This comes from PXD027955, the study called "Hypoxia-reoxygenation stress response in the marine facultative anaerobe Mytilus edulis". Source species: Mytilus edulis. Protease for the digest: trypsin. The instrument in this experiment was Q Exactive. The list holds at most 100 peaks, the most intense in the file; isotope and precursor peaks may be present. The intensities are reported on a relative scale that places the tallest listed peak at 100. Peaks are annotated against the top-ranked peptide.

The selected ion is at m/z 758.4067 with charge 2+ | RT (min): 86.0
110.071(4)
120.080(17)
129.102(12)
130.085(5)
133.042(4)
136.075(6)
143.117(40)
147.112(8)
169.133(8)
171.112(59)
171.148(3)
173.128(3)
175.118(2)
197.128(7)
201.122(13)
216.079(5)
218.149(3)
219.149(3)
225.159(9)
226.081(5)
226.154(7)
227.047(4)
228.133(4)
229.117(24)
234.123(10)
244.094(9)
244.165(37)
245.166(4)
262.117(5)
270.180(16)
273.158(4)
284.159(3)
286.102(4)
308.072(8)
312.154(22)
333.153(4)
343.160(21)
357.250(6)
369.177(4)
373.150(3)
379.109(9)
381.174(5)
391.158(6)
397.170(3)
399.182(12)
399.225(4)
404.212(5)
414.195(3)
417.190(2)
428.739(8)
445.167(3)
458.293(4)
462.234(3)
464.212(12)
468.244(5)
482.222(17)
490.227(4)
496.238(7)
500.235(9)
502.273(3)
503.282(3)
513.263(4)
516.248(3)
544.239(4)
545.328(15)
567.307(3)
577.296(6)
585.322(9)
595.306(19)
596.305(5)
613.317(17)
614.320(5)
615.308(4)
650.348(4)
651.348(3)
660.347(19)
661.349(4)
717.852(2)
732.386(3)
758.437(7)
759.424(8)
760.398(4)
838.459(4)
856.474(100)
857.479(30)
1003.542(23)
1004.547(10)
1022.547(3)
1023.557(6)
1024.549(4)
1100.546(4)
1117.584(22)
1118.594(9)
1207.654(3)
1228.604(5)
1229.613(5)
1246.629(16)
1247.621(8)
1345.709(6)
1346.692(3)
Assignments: 147.11 y1 +K, 244.17 y2 +P, 357.25 y3 +L, 458.29 y4 +T, 545.33 y5 +S, 660.35 y6 +D, 856.47 y8 +PV, 428.74 y8++, 1003.54 y9 +F, 502.27 y9++, 1117.58 y10 +N, 1246.63 y11 +E, 1345.71 y12 +V, 171.11 b2 +AV, 270.18 b3 +V, 399.23 b4 +E, 513.26 b5 +N, 129.10 y1-H2O, 130.09 y1-NH3, 226.15 y2-H2O, 838.46 y8-H2O, 1100.55 y10-NH3, 1228.60 y11-H2O, 1229.61 y11-NH3, 615.31 y11-NH3++, 496.24 b5-NH3, 143.12 a2, 169.13 PV-CO internal, 197.13 PV internal, 201.12 VE-CO internal, 226.08 EN-H2O internal, 229.12 VE internal, 234.12 NF-CO internal, 244.09 EN internal, 262.12 NF internal, 312.15 PVD internal, 343.16 VEN internal, 373.15 ENF-H2O internal, 391.16 ENF internal, 490.23 VENF internal, 500.24 PVDST internal, 613.32 PVDSTL internal, 120.08 imm(F), 245.17 y2 M+1, 614.32 PVDSTL internal M+1, 661.35 y6 M+1, 857.48 y8 M+1, 1004.55 y9 M+1, 1118.59 y10 M+1
Possible sequences:
1) AVVENFPVDSTLPK (0.99)
Mass error: +0.5 ppm
Intensity explained: 72%
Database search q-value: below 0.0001
Residues whose order the peaks leave open: A1-V2, P7-V8